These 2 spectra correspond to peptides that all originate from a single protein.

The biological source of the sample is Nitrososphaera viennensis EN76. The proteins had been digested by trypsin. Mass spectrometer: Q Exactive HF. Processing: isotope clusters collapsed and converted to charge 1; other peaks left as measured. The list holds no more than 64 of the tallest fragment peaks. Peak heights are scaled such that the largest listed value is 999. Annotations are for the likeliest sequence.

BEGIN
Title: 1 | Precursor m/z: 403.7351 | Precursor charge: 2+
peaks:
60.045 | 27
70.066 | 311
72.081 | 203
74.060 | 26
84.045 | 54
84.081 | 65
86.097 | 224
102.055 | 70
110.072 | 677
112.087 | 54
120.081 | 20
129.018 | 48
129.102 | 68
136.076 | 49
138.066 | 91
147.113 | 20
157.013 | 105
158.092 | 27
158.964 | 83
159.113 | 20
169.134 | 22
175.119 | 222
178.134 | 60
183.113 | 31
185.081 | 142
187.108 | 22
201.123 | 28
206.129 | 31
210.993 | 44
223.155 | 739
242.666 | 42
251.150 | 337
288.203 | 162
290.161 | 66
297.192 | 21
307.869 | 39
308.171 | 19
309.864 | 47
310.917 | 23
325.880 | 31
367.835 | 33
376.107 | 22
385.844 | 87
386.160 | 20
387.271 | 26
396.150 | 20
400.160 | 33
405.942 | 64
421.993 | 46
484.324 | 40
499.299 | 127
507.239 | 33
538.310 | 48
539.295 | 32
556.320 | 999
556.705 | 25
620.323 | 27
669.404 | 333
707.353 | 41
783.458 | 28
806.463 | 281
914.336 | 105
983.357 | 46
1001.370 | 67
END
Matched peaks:
175.119: y1
499.299: y5
556.320: y6
669.404: y7
251.150: b2
308.171: b3
158.092: y1-NH3
539.295: y6-NH3
290.161: b3-H2O
223.155: a2
806.463: precursor
70.066: immonium P
86.097: immonium L/I
110.072: immonium H
112.087: immonium R-NH3
Assignment: HIGPGLGR
Chance of being right: 95%
Alternative assignments: none

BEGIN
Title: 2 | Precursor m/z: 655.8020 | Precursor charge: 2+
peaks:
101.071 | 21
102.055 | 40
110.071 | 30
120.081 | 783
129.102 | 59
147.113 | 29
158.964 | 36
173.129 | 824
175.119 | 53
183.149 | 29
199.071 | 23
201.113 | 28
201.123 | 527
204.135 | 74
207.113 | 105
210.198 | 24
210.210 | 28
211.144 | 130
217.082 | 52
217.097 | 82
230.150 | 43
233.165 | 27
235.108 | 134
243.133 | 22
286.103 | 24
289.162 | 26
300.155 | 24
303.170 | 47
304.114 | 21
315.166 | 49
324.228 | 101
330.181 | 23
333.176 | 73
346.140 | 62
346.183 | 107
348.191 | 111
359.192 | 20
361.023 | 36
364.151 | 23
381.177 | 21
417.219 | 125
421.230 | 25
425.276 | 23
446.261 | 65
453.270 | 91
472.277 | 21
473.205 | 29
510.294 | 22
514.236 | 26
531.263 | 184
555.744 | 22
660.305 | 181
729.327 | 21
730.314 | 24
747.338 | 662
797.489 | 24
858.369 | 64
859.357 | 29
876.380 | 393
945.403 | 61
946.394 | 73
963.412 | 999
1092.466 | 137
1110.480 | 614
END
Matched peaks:
175.119: y1
289.162: y2
346.183: y3
417.219: y4
531.263: y5
660.305: y6
747.338: y7
876.380: y8
963.412: y9
1110.480: y10
555.744: y10(2+)
201.123: b2
348.191: b3
514.236: y5-NH3
729.327: y7-H2O
730.314: y7-NH3
858.369: y8-H2O
859.357: y8-NH3
945.403: y9-H2O
946.394: y9-NH3
473.205: y9-H2O(2+)
1092.466: y10-H2O
330.181: b3-H2O
173.129: a2
199.071: internal SE-H2O
207.113: internal FS-CO
217.082: internal SE
217.097: internal FS-H2O
235.108: internal FS
286.103: internal SES-H2O
304.114: internal SES
346.140: internal FSE-H2O
364.151: internal FSE
102.055: immonium E
120.081: immonium F
Assignment: SLFSESENAGNR
Chance of being right: 99%
Alternative assignments: none

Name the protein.
Ammonia monooxygenase subunit B (amoB, A0A060HVN7).

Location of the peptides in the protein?
SLFSESENAGNR (79-90), HIGPGLGR (135-142).

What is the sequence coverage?
A total of 20 of 185 residues (11%).